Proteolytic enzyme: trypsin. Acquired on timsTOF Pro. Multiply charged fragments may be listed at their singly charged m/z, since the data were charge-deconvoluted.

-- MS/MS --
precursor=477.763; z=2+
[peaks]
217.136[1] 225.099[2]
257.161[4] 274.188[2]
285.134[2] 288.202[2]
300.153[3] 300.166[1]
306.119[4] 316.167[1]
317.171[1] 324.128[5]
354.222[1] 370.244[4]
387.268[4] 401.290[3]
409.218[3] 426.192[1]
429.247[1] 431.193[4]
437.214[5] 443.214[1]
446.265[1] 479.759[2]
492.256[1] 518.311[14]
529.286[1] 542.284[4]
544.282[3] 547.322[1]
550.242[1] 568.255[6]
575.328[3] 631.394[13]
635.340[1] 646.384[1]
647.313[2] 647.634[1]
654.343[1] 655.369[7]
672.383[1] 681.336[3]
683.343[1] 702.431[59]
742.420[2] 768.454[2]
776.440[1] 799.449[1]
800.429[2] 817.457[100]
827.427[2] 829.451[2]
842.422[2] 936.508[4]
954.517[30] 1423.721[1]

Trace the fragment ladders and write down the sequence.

The precursor has m/z 477.763 and charge 2+, which gives a neutral mass of 953.511 Da.

Here is the y series, read from the C-terminus and starting from water plus a proton (19.018):
y2 274.188: +255.170 = a gap (could be R + V, in either order)
y3 387.268: +113.080 = L/I
y4 518.311: +131.043 = M
y5 631.394: +113.083 = L/I
y6 702.431: +71.037 = A
y7 817.457: +115.026 = D
Delta (MH+ - last y): 137.06 = H

b series, N-terminal residue first, counted from a proton (1.007):
b? 324.128: +323.121 = a gap (could be H + W, in either order)
b? 437.214: +113.086 = L/I
b? 568.255: +131.041 = M
b? 681.336: +113.081 = L/I
Difference between MH+ less water and the last b ion: 255.17 = a gap (could be R + V, in either order)

Together the steps give HDALML<gap 255.170>, with each open stretch written as its mass. L stands for leucine or isoleucine, which have the same mass.

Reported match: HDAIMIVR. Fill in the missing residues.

255.170 = VR (calculated 255.170)
Total: 953.512 Da calculated, 953.511 Da from the precursor.

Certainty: 99%
Fragment annotation: {"a2": 225.099, "y2-NH3": 257.161, "y2": 274.188, "DAI internal": 300.153, "b3-H2O": 306.119, "AIM internal": 316.167, "b3": 324.128, "y3-NH3": 370.244, "y3": 387.268, "a4": 409.218, "DAIM internal": 431.193, "b4": 437.214, "y4": 518.311, "b5-H2O": 550.242, "b5": 568.255, "y5": 631.394, "b6": 681.336, "y6": 702.431, "y7-H2O": 799.449, "y7-NH3": 800.429, "y7": 817.457, "parent": 954.517}